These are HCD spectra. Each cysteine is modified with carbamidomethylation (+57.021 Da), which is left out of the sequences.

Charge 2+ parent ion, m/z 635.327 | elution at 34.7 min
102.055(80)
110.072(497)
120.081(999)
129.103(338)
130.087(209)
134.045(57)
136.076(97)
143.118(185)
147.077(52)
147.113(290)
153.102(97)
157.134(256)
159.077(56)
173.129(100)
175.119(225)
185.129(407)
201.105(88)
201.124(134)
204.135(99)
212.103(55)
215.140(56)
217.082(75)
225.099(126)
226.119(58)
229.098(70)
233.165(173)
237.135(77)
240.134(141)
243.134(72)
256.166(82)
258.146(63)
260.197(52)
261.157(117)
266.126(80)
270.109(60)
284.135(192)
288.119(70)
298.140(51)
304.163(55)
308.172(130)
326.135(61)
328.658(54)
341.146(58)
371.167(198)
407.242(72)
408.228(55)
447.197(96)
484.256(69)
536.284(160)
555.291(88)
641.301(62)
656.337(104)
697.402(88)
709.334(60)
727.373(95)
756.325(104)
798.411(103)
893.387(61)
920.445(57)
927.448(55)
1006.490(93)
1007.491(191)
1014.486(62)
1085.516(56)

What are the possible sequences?
LAASEAATAISHQ (99%)

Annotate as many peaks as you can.
147.077 = y1 +Q, 284.135 = y2 +H, 371.167 = y3 +S, 484.256 = y4 +I, 555.291 = y5 +A, 656.337 = y6 +T, 727.373 = y7 +A, 798.411 = y8 +A, 927.448 = y9 +E, 1014.486 = y10 +S, 1085.516 = y11 +A, 185.129 = b2 +LA, 256.166 = b3 +A, 266.126 = y2-H2O, 157.134 = a2, 270.109 = ASE-H2O internal, 288.119 = ASE internal, 102.055 = immonium E, 110.072 = immonium H

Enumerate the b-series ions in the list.
b2 and b3.

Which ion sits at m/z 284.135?
At m/z 284.135: y2, corresponding to the last 2 residues (HQ), charge 1+.